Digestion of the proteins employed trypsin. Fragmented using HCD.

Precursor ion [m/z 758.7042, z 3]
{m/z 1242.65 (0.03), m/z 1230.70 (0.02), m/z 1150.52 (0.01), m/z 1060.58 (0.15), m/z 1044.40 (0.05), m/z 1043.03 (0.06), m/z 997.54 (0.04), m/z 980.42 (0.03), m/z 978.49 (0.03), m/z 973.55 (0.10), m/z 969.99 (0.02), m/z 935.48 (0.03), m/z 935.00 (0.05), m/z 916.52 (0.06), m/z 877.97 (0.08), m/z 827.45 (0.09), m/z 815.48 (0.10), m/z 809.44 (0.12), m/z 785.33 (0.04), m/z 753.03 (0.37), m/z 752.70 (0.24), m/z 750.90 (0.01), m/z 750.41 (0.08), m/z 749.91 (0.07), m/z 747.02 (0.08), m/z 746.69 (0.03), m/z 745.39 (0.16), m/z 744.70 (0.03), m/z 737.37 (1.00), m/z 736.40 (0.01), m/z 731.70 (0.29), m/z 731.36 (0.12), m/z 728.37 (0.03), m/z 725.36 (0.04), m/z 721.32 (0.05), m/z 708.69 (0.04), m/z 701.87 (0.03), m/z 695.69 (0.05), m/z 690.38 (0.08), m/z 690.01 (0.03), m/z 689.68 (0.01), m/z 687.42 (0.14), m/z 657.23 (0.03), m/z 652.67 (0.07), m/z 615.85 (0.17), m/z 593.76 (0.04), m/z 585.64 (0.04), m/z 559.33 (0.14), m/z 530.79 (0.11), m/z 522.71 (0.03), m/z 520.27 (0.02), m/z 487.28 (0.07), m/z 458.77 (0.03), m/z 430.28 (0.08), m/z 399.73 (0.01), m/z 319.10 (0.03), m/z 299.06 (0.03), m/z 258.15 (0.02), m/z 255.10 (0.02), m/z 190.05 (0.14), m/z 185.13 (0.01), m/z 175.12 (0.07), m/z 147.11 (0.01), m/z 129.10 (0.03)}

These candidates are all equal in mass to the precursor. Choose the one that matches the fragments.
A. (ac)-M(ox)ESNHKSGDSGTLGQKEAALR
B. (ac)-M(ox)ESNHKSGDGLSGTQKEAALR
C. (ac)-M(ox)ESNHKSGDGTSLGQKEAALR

Answer B: (ac)-M(ox)ESNHKSGDGLSGTQKEAALR. Matched b and y ions stand at 20 for A, 26 for B and 20 for C.

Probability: 99%
Annotated peaks:
- y(1), 175.12
- internal AL, 185.13
- b(1), 190.05
- b(2)-64, 255.10
- internal KE, 258.15
- b(2), 319.10
- y(7)-17^2, 399.73
- y(4), 430.28
- y(8)^2, 458.77
- y(9)^2, 487.28
- b(9)^2, 522.71
- y(10)^2, 530.79
- y(5), 559.33
- y(12)^2, 615.85
- y(19)^3, 652.67
- b(5), 657.23
- y(6), 687.42
- y(20)^3, 695.69
- y(14)^2, 701.87
- b(14)-18^2, 721.32
- y(15)-18^2, 736.40
- p-64^3, 737.37
- y(15)^2, 745.39
- p-18^3, 752.70
- p-17^3, 753.03
- b(6), 785.33
- y(16)^2, 809.44
- y(7), 815.48
- y(17)^2, 877.97
- y(8), 916.52
- y(18)^2, 935.00
- y(19)-17^2, 969.99
- y(9), 973.55
- y(19)^2, 978.49
- b(9)-64, 980.42
- y(20)^2, 1043.03
- b(9), 1044.40
- y(10), 1060.58
- b(11)-64, 1150.52
- y(12), 1230.70